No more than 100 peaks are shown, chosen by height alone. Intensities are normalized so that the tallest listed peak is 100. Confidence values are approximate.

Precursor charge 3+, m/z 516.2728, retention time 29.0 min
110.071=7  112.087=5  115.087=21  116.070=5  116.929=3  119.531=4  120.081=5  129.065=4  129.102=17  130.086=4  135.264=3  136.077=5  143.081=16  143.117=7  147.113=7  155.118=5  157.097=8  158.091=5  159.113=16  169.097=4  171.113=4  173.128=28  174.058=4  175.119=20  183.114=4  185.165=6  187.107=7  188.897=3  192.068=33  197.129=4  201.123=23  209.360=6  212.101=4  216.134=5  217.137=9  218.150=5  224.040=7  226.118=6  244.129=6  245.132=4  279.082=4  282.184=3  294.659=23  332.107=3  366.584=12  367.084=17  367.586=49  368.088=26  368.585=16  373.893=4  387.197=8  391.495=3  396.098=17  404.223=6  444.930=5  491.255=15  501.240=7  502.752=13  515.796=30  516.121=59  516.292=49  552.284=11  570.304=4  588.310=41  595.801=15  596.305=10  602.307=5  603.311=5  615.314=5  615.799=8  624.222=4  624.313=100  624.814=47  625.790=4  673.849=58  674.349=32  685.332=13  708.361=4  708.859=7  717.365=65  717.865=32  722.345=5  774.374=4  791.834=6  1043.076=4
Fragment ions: 175.119 y1, 685.332 y6, 502.752 y8 2+, 552.284 y9 2+, 595.801 y10 2+, 624.313 y11 2+, 673.849 y12 2+, 717.365 y13 2+, 201.123 b2, 158.091 y1-NH3, 615.314 y11-H2O 2+, 615.799 y11-NH3 2+, 708.361 y13-H2O 2+, 708.859 y13-NH3 2+, 183.114 b2-H2O, 282.184 b3-H2O, 173.128 a2, 129.102 internal VG-CO, 157.097 internal VG, 159.113 internal SV-CO, 169.097 internal SV-H2O, 187.107 internal SV, 212.101 internal PN, 226.118 internal SVG-H2O, 244.129 internal SVG, 516.292 internal VYRP, 112.087 R-NH3 immonium, 136.077 Y immonium, 596.305 y10 2+ M+1, 624.814 y11 2+ M+1, 674.349 y12 2+ M+1, 717.865 y13 2+ M+1
Candidates:
1. LSVGSVYRPNQNGR [very strong, 99%]
Modified residues: none
Molecular formula: C65H107N23O21
Calculated monoisotopic mass: 1545.8012 Da
Mass error: -3.0 ppm
Bond coverage: 8 of 13
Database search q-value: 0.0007
From protein: Lysyl oxidase homolog 1 (Loxl1, P97873)
Location: 387-400
Taxon: Mus musculus
Order not shown by the fragments: Y7-R8, P9-G13

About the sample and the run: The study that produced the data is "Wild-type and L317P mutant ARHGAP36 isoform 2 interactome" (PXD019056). The sample derives from Mus musculus. The study asks which proteins preferentially bind active ARHGAP36 isoform 2, a Gli-activating GAP-like protein. NIH-3T3 fibroblasts were retrovirally transduced with LAP-tagged wild-type or inactive L317P mutant ARHGAP36, and interactors were isolated by tandem affinity purification and compared by spectral counting. Sample conditions: strain: NIH-3T3; material: fibroblast cells; treatment: retroviral transduction of ARHGAP36-LAP; time: 24 hours after transduction; medium: DMEM with 10% calf serum; extract: LAP tandem affinity purification (anti-GFP and S-protein beads), on-bead digest. The digestion used trypsin.